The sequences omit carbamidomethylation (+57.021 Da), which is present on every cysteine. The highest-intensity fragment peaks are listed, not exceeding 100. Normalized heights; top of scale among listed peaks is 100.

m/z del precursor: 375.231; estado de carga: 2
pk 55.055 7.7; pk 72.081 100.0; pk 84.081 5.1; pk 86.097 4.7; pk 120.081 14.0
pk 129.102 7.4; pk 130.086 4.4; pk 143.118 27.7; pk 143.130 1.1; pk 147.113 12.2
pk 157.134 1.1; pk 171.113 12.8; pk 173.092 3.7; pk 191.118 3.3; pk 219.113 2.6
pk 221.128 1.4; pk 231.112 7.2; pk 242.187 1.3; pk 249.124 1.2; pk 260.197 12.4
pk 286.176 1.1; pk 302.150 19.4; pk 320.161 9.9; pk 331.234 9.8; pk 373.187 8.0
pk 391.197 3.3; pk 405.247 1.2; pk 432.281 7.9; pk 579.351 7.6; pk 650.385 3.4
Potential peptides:
  VAFTALK | firm, 98%
PTMs: none
Monoisotopic mass: 748.4483 Da
Share of listed intensity explained: 94%
Observed mass: 748.447 Da
Order taken from the database: none
Assignments:
* 147.113 = y1
* 260.197 = y2
* 331.234 = y3
* 432.281 = y4
* 579.351 = y5
* 650.385 = y6
* 171.113 = b2
* 129.102 = y1-18
* 130.086 = y1-17
* 242.187 = y2-18
* 143.118 = a2
* 173.092 = internal TA
* 191.118 = internal AF-28
* 219.113 = internal AF
* 221.128 = internal FT-28
* 231.112 = internal FT-18
* 249.124 = internal FT
* 286.176 = internal TAL
* 302.150 = internal AFT-18
* 320.161 = internal AFT
* 391.197 = internal AFTA
* 72.081 = imm(V)
* 84.081 = imm(K-17)
* 86.097 = imm(L/I)
* 120.081 = imm(F)

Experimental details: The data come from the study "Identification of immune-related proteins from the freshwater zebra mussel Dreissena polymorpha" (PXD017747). Organism of origin: Dreissena polymorpha. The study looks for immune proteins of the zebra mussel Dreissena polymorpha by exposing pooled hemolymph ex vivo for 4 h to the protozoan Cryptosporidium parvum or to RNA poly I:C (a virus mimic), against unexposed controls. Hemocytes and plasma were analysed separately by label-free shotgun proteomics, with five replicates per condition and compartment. Digestion: trypsin. MS used: Q Exactive HF.